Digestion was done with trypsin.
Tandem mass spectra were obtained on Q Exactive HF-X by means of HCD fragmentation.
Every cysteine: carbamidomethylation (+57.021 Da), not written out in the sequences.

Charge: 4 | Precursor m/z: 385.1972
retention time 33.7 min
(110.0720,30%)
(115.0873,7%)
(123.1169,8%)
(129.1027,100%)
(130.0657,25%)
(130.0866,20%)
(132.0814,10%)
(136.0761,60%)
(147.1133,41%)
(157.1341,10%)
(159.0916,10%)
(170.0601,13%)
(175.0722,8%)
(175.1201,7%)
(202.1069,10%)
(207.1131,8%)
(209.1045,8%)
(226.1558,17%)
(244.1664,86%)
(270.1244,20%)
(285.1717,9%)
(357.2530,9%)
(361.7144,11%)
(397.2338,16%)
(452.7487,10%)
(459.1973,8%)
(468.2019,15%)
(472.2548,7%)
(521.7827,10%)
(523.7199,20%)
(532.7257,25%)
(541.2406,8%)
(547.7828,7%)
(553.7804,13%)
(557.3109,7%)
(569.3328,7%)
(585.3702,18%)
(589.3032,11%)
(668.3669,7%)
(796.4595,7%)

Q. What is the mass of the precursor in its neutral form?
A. 1536.760 Da, found by subtracting 1.00728 from the m/z and multiplying the difference by 4.

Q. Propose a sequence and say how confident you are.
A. EWKDGEAHEVLPK
Probability correct: 0.99

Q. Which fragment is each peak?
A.
| m/z | ion |
|---|---|
| 129.10 | y1-H2O |
| 244.17 | y2 |
| 147.11 | y1 |
| 110.07 | imm(H) |
| 532.73 | b9-H2O++ |
| 130.09 | y1-NH3 |
| 585.37 | y5 |
| 226.16 | y2-H2O |
| 397.23 | y7++ |
| 468.20 | b8-H2O++ |
| 361.71 | y6++ |
| 159.09 | imm(W) |
| 452.75 | y8-H2O++ |
| 357.25 | y3 |
| 209.10 | AH internal |
| 541.24 | b4-H2O |
| 547.78 | y10++ |

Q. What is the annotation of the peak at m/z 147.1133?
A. You are looking at y1 at m/z 147.1133, which corresponds to the last residue (K), charge 1+.

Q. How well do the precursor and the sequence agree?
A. The m/z calculates to 385.1966, so the error is +1.6 ppm.

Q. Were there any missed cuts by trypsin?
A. Yes, 1: after K3.